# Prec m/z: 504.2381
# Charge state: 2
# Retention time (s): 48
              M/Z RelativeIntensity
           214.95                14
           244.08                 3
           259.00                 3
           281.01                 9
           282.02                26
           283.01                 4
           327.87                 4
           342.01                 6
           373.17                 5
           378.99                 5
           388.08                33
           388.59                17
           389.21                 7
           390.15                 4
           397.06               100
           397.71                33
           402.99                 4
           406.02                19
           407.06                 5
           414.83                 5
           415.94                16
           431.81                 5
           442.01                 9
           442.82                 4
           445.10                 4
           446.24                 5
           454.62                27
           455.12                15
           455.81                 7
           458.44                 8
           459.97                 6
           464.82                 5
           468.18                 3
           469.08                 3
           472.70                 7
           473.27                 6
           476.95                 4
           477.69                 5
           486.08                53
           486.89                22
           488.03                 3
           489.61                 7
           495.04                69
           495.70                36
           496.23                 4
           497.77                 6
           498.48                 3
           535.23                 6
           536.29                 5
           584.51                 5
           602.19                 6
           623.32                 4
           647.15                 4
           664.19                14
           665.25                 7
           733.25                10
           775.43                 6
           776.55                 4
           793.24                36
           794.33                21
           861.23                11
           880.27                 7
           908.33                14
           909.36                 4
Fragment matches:
406.02,y3
535.23,y4
664.19,y5
793.24,y6
397.06,y6++
908.33,y7
454.62,y7++
214.95,b2
602.19,b5
733.25,b6
861.23,b7
388.08,y3-H2O
647.15,y5-NH3
445.10,a4
495.04,p-H2O++
407.06,y3 M+1
665.25,y5 M+1
794.33,y6 M+1
909.36,y7 M+1
Putative IDs:
1. VDEEEMKK, almost certain, 99%
Modifications: none | Monoisotopic mass: 1006.4641 Da | Error: -2.4 ppm | Share of listed intensity explained: 50% | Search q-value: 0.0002 | Taxon: Homo sapiens | Specificity: one end was not made by the enzyme | Order taken from the database: none

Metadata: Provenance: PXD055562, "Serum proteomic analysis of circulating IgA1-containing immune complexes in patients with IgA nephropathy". The sample was prepared from Homo sapiens. The digestion used trypsin. The measurements were made on LTQ Orbitrap Velos. Low-resolution MS/MS; allow 0.5 m/z on fragment masses.